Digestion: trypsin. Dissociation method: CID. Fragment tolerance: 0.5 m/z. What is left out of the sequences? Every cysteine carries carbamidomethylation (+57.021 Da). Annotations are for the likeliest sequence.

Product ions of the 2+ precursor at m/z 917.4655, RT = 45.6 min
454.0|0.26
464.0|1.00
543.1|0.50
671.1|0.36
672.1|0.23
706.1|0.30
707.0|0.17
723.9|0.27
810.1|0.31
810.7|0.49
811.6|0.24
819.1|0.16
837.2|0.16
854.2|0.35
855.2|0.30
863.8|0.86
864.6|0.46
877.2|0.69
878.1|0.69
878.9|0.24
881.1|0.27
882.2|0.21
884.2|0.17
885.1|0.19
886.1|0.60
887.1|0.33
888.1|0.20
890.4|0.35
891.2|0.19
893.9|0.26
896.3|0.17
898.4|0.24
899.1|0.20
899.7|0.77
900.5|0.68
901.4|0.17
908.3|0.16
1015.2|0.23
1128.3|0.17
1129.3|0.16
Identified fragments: 886.1 = y8, 543.1 = b6, 671.1 = y6, 887.1 = y8 iso1, 706.1 = b7, 454.0 = b5-H2O, 1015.2 = y9, 707.0 = b7 iso1, 1128.3 = y10, 819.1 = b8, 908.3 = precursor-H2O(2+)
Match: (ac)-GAATEAYLESKPVQEAK
Confidence: 90%
Mods: acetylation on the N-terminus; Formula: C80H128N20O29; Monoisotopic mass: 1832.9156 Da; Precursor mass error: +0.5 ppm; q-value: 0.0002